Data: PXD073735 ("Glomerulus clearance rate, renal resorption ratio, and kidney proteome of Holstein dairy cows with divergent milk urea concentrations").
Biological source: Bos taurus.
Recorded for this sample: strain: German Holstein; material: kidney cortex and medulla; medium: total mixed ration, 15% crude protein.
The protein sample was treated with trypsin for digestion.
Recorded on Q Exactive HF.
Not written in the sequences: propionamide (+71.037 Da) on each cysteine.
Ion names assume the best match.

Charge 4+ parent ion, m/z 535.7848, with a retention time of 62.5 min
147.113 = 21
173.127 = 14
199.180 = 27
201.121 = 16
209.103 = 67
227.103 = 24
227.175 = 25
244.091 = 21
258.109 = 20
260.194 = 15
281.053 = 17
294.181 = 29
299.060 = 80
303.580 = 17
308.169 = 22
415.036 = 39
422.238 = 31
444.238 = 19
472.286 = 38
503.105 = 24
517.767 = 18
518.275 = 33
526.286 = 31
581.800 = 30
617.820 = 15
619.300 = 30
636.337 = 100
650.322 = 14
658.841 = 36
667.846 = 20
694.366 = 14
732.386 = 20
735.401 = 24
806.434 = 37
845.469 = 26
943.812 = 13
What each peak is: 147.113 -> y1 +K | 294.181 -> y2 +F | 422.238 -> y4 +GA | 636.337 -> y6 +VD | 735.401 -> y7 +V | 806.434 -> y8 +A | 209.103 -> b2 +AH | 308.169 -> b3 +V | 444.238 -> b9++ | 517.767 -> b10++ +F | 581.800 -> b11++ +Q | 667.846 -> b13++ +AT | 619.300 -> y6-NH3 | 658.841 -> b13-H2O++ | 694.366 -> b14-H2O++ | 227.103 -> internal PE | 244.091 -> internal DGA
Candidates, best first:
1. AHVGKPAPEFQATAVVDGAFK - near certain, 99%
Mods: none
Molecular formula: C98H150N26O28
Error: -0.6 ppm
Share of listed intensity explained: 53%
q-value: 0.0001
From protein: Peroxiredoxin-2 (PRDX2, Q9BGI3)
Organism: Bos taurus
Order not shown by the fragments: A1-H2, G4-E9, A12-T13, V16-D17, G18-A19